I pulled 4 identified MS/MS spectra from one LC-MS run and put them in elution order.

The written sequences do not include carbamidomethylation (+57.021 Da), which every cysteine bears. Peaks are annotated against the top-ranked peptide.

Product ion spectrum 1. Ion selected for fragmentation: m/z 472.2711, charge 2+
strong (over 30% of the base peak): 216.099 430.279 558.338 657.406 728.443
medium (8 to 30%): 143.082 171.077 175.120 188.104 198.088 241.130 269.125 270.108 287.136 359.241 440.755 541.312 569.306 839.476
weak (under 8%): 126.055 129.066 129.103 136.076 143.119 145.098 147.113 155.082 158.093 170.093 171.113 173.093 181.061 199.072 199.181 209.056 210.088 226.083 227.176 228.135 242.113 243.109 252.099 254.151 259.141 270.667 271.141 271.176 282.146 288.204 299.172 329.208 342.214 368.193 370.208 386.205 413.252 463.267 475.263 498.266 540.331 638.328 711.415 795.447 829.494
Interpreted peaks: 175.120: y1 +R | 288.204: y2 +I | 359.241: y3 +A | 430.279: y4 +A | 558.338: y5 +Q | 657.406: y6 +V | 329.208: y6^2 | 728.443: y7 +A | 829.494: y8 +T | 216.099: b2 +NT | 287.136: b3 +A | 386.205: b4 +V | 158.093: y1-NH3 | 271.176: y2-NH3 | 342.214: y3-NH3 | 413.252: y4-NH3 | 541.312: y5-NH3 | 711.415: y7-NH3 | 198.088: b2-H2O | 199.072: b2-NH3 | 269.125: b3-H2O | 270.108: b3-NH3 | 368.193: b4-H2O | 638.328: b7-H2O | 188.104: a2 | 259.141: a3 | 463.267: precursor-H2O^2 | 143.082: internal-AA | 143.119: internal-AV-CO | 145.098: internal-TA-CO | 155.082: internal-TA-H2O | 171.113: internal-AV | 173.093: internal-TA | 228.135: internal-VQ | 271.141: internal-QAA | 299.172: internal-AVQ | 370.208: internal-AVQA
Best hit: NTAVQAAIR
Reliability: confident
Also possible: none
Bond coverage: 8 of 8
Order not fixed by the main ion series: none

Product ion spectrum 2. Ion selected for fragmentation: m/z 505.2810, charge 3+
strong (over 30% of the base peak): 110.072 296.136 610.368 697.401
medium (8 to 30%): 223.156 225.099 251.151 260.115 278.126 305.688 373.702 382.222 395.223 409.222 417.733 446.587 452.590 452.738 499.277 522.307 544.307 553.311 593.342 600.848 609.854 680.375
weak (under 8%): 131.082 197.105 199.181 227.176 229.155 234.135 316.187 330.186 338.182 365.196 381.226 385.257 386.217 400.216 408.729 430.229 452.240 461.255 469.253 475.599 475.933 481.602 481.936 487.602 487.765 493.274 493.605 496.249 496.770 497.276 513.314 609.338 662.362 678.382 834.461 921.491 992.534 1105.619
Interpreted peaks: 229.155: y2 +PL | 385.257: y3 +R | 513.314: y4 +Q | 610.368: y5 +P | 305.688: y5^2 | 697.401: y6 +S | 834.461: y7 +H | 417.733: y7^2 | 921.491: y8 +S | 461.255: y8^2 | 992.534: y9 +A | 496.770: y9^2 | 1105.619: y10 +L | 553.311: y10^2 | 609.854: y11^2 +I | 678.382: y12^2 +H | 452.590: y12^3 | 481.602: y13^3 +S | 296.136: b3 +ASH | 409.222: b4 +I | 522.307: b5 +L | 593.342: b6 +A | 680.375: b7 +S | 452.738: b9^2 +HS | 408.729: y7-H2O^2 | 452.240: y8-H2O^2 | 487.765: y9-H2O^2 | 544.307: y10-H2O^2 | 600.848: y11-H2O^2 | 278.126: b3-H2O | 662.362: b7-H2O | 400.216: b8-H2O^2 | 131.082: a2 | 381.226: a4 | 499.277: precursor-H2O^3 | 197.105: internal-SH-CO | 199.181: internal-IL-CO | 223.156: internal-HI-CO | 225.099: internal-SH | 227.176: internal-IL | 251.151: internal-HI | 338.182: internal-SHI | 382.222: internal-PQR | 469.253: internal-SPQR | 110.072: imm. H | 481.936: y13^3 isotope
Best hit: ASHILASHSPQRPL
Reliability: confident
Also possible: none
Bond coverage: 12 of 13
Order not fixed by the main ion series: P13-L14

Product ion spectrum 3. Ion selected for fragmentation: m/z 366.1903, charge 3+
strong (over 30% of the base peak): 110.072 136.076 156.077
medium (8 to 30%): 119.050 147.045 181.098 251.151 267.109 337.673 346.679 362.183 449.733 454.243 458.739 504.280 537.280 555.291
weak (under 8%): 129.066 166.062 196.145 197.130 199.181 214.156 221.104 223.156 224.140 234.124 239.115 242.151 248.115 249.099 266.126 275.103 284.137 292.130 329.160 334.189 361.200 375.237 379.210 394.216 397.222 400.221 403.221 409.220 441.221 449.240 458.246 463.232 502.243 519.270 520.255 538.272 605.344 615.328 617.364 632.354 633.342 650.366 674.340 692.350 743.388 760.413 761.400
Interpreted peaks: 156.077: y1 +H | 284.137: y2 +Q | 397.222: y3 +L | 454.243: y4 +G | 555.291: y5 +T | 692.350: y6 +H | 346.679: y6^2 | 403.221: y7^2 +I | 292.130: b2 +YQ | 266.126: y2-H2O | 267.109: y2-NH3 | 379.210: y3-H2O | 537.280: y5-H2O | 674.340: y6-H2O | 337.673: y6-H2O^2 | 394.216: y7-H2O^2 | 458.246: y8-H2O^2 | 458.739: y8-NH3^2 | 275.103: b2-NH3 | 214.156: internal-QI-CO | 221.104: internal-HT-H2O | 223.156: internal-IH-CO | 239.115: internal-HT | 242.151: internal-QI | 251.151: internal-IH | 400.221: internal-TGLQ | 409.220: internal-IHTG | 110.072: imm. H | 136.076: imm. Y
Best hit: YQIHTGLQH
Reliability: confident
Also possible: none
Bond coverage: 7 of 8
Order not fixed by the main ion series: Y1-Q2

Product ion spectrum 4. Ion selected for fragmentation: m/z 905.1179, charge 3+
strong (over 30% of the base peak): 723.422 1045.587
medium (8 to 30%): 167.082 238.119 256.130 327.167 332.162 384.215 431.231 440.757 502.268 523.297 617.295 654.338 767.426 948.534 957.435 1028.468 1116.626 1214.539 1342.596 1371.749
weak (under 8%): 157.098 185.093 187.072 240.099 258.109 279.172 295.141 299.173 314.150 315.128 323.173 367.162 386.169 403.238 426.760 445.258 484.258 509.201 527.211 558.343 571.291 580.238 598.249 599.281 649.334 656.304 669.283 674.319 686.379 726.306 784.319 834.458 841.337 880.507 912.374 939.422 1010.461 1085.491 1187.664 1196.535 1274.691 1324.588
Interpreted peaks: 279.172: y2 +IF | 723.422: y6 | 948.534: y8 +PQ | 1045.587: y9 +P | 523.297: y9^2 | 1116.626: y10 +A | 1187.664: y11 +A | 1274.691: y12 +S | 1371.749: y13 +P | 686.379: y13^2 | 185.093: b2 +PS | 332.162: b3 +F | 431.231: b4 +V | 502.268: b5 +A | 617.295: b6 +D | 674.319: b7 +G | 957.435: b10 +PGE | 1028.468: b11 +A | 1085.491: b12 +G | 1214.539: b13 +E | 1342.596: b14 +Q | 834.458: y7-NH3 | 167.082: b2-H2O | 314.150: b3-H2O | 484.258: b5-H2O | 599.281: b6-H2O | 656.304: b7-H2O | 939.422: b10-H2O | 1010.461: b11-H2O | 1196.535: b13-H2O | 1324.588: b14-H2O | 157.098: a2 | 403.238: a4 | 187.072: internal-AD | 238.119: internal-PSA-H2O | 240.099: internal-EQ-H2O | 256.130: internal-PSA | 258.109: internal-EQ | 323.173: internal-PPQ | 327.167: internal-PSAA | 386.169: internal-AGEQ | 445.258: internal-PPHI | 558.343: internal-PPHII | 654.338: internal-PPQPPH
Best hit: PSFVADGPGEAGEQPSAAPPQPPHIIF
Reliability: confident
Also possible: none
Bond coverage: 18 of 26
Order not fixed by the main ion series: P1-S2, P8-E10, P20-Q21, P22-I25, I26-F27

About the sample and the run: The sample is from Homo sapiens. Fragmentation method: HCD.